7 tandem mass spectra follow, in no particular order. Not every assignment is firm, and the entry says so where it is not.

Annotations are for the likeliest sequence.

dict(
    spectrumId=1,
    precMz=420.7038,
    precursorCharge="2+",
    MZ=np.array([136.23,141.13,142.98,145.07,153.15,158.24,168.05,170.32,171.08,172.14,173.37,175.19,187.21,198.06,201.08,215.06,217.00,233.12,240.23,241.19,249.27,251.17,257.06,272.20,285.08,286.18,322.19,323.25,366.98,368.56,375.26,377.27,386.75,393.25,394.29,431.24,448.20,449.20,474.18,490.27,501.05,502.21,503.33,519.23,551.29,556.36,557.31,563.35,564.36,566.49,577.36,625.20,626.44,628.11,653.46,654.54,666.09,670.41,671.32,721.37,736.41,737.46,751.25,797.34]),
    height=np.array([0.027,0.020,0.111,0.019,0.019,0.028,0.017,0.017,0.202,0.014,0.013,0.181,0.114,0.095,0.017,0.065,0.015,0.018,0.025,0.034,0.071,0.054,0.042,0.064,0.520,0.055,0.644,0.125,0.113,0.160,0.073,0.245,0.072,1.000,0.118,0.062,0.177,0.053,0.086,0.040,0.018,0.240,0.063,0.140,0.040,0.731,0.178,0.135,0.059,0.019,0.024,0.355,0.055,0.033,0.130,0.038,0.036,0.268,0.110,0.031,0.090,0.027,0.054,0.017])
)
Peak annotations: {"393.25": "y3+", "556.36": "y4+", "322.19": "y2+", "285.08": "b3+", "670.41": "y5+", "502.21": "b5-NH3+", "171.08": "b2+", "175.19": "y1+", "557.31": "y4+ iso1", "448.20": "b4+", "519.23": "b5+", "394.29": "y3+ iso1", "142.98": "a2+", "671.32": "y5+ iso1", "375.26": "y3-H2O+", "503.33": "b5-NH3+ iso1", "431.24": "b4-NH3+", "449.20": "b4+ iso1", "257.06": "a3+", "136.23": "immonium Y"}
ID: [Delta:H(2)C(2)]-SGNYAFR
Est. probability: 85%
Other possibilities: none in contention
Modified residues: an acetaldehyde adduct on the N-terminus; Error: +0.5 ppm; Share of listed intensity explained: 64%; Backbone bonds with an ion: 5 of 6; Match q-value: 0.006; Precursor neutral mass: 839.393 Da; Order not shown by the fragments: S1-G2

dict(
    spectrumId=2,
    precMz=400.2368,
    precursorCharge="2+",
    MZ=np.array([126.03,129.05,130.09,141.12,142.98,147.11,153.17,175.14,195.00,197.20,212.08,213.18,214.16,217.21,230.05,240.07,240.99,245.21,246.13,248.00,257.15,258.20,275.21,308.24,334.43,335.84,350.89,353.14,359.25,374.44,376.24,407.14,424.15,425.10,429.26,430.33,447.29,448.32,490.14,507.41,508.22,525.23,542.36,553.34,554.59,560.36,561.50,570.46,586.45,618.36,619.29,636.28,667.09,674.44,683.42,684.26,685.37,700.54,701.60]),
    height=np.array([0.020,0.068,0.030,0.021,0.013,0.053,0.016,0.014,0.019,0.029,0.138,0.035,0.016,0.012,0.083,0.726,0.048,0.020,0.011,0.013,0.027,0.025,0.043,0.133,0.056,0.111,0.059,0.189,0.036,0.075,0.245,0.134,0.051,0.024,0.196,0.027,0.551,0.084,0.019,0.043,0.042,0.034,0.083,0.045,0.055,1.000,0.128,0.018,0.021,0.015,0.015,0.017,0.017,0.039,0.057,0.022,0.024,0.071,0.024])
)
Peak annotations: {"560.36": "y5+", "240.07": "b2+", "447.29": "y4+", "376.24": "y3+", "429.26": "y4-H2O+", "353.14": "b3+", "212.08": "a2+", "407.14": "b4-NH3+", "561.50": "y5+ iso1", "448.32": "y4+ iso1", "542.36": "y5-H2O+", "129.05": "y1-H2O+", "147.11": "y1+", "275.21": "y2+", "674.44": "y6+", "359.25": "y3-NH3+", "525.23": "b5+", "257.15": "y2-H2O+", "430.33": "y4-H2O+ iso1", "126.03": "b1+"}
ID: [Delta:H(2)C(2)]-VNIATQK
Est. probability: 70%
Other possibilities: none in contention
Precursor neutral mass: 798.459 Da

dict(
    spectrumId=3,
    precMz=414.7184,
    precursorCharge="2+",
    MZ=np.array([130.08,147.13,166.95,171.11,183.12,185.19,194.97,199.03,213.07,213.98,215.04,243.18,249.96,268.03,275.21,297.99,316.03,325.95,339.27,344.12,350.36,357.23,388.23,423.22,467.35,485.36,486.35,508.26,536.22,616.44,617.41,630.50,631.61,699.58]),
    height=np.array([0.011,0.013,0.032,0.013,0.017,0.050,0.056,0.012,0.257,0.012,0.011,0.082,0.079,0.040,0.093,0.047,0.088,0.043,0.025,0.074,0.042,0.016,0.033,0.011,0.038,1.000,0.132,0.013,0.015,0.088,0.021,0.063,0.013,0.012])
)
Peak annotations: none
ID: not identified
Precursor neutral mass: 827.422 Da

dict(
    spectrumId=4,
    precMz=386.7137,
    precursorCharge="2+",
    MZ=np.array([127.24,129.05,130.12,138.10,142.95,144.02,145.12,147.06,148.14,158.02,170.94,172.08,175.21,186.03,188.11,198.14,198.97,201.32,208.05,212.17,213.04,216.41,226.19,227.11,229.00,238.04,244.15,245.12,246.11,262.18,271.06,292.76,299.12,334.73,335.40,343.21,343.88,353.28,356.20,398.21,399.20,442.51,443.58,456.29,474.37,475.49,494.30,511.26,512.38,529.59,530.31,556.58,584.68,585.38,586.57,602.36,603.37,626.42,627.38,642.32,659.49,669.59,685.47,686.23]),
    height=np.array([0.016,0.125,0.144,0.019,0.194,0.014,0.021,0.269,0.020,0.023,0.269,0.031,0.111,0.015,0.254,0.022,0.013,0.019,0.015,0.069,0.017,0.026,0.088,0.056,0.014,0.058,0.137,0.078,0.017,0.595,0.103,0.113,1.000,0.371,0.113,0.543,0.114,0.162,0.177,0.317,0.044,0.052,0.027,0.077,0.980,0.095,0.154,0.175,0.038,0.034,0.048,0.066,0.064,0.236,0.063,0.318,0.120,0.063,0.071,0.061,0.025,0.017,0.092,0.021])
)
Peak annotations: {"299.12": "b3+", "474.37": "y4+", "262.18": "y2+", "602.36": "y5+", "398.21": "b4+", "147.06": "y1+", "170.94": "b2+", "142.95": "a2+", "511.26": "b5+", "494.30": "b5-NH3+", "130.12": "y1-NH3+", "244.15": "y2-H2O+", "129.05": "y1-H2O+", "603.37": "y5+ iso1", "271.06": "a3+", "475.49": "y4+ iso1", "456.29": "y4-H2O+", "626.42": "b6+", "642.32": "y6-NH3+", "399.20": "b4+ iso1", "512.38": "b5+ iso1", "659.49": "y6+"}
ID: [Delta:H(2)C(2)]-SGQVLDK
Est. probability: 90%
Other possibilities: none in contention
Modified residues: an acetaldehyde adduct on the N-terminus; Error: +0.2 ppm; Share of listed intensity explained: 61%; Backbone bonds with an ion: 6 of 6; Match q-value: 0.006; Precursor neutral mass: 771.413 Da; Order not shown by the fragments: none

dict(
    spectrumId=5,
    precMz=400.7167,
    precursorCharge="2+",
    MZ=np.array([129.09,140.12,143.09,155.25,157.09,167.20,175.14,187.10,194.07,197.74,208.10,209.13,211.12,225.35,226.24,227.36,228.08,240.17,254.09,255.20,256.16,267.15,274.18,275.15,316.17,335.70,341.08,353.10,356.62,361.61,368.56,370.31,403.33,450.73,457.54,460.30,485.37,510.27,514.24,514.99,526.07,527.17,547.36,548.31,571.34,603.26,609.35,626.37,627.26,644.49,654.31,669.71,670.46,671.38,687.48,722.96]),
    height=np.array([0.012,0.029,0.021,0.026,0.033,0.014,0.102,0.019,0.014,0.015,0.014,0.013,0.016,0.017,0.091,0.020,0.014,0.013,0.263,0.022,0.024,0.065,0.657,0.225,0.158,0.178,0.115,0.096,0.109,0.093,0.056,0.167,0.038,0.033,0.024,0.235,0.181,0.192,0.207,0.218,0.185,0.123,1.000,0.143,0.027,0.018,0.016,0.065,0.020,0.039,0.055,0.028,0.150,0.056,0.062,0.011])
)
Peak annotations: {"547.36": "y5+", "274.18": "y2+", "254.09": "b2+", "460.30": "y4+", "510.27": "b5-NH3+", "548.31": "y5+ iso1", "341.08": "b3+", "175.14": "y1+", "226.24": "a2+", "626.37": "b6+", "403.33": "y3+", "157.09": "y1-H2O+", "140.12": "b1+", "256.16": "y2-H2O+", "627.26": "b6+ iso1"}
ID: [Delta:H(2)C(2)]-LNSGEVR
Est. probability: 85%
Other possibilities: none in contention
Modified residues: an acetaldehyde adduct on the N-terminus; Error: +0.0 ppm; Share of listed intensity explained: 52%; Backbone bonds with an ion: 6 of 6; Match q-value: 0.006; Precursor neutral mass: 799.419 Da; Order not shown by the fragments: none

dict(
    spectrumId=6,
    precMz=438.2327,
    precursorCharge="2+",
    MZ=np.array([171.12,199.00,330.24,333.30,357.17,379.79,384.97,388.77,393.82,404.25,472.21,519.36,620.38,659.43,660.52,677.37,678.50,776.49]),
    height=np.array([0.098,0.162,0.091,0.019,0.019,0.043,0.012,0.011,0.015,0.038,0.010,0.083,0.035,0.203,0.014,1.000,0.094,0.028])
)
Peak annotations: {"677.37": "y7+", "659.43": "y7-H2O+", "199.00": "b2+", "171.12": "a2+", "678.50": "y7+ iso1", "330.24": "y7-H2O++", "519.36": "y5+", "379.79": "y8-H2O++", "404.25": "y4+", "620.38": "y6+", "776.49": "y8+", "357.17": "b4+", "333.30": "y3+", "660.52": "y7-H2O+ iso1", "472.21": "b5+"}
ID: VVGTDASAR
Est. probability: 99%
Other possibilities: none in contention
Modified residues: none; Error: +0.0 ppm; Share of listed intensity explained: 98%; Backbone bonds with an ion: 6 of 8; Precursor neutral mass: 874.451 Da; Cleavage: one end was not made by the enzyme; Order not shown by the fragments: S7-R9

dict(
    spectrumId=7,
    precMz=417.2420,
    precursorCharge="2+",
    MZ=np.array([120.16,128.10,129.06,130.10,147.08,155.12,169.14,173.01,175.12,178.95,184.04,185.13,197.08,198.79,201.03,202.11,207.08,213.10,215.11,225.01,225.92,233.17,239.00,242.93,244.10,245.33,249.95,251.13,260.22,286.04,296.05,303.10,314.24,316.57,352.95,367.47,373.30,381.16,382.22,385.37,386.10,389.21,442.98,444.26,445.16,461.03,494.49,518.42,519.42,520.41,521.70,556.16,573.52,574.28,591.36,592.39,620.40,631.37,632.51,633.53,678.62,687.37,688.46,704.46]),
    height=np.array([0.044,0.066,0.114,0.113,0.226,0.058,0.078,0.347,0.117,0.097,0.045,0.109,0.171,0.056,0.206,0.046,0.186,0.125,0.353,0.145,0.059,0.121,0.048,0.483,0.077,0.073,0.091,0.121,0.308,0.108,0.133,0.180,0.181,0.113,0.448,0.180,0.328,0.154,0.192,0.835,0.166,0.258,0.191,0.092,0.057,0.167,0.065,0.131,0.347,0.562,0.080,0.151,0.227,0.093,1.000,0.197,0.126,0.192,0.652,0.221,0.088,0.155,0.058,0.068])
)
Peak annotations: {"591.36": "y5+", "520.41": "y4+", "215.11": "a2+", "373.30": "y3+", "260.22": "y2+", "147.08": "y1+", "592.39": "y5+ iso1", "314.24": "b3+", "687.37": "b6+", "225.01": "b2-H2O+", "128.10": "a1+", "688.46": "b6+ iso1", "120.16": "immonium F"}
ID: [Delta:H(2)C(2)]-ESAFLLK
Est. probability: 60%
Other possibilities: none in contention
Precursor neutral mass: 832.469 Da

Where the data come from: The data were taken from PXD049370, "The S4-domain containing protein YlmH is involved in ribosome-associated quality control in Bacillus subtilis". The sample derives from Bacillus subtilis subsp. subtilis str. 168. Experimental condition: strain: 168; material: cells; medium: LB; extract: anti-FLAG affinity pull-down, in-gel tryptic digest. Proteins were subjected to digestion with trypsin. The spectra were recorded on Q Exactive Plus. Fragments were measured at unit resolution, so match them within 0.5 m/z.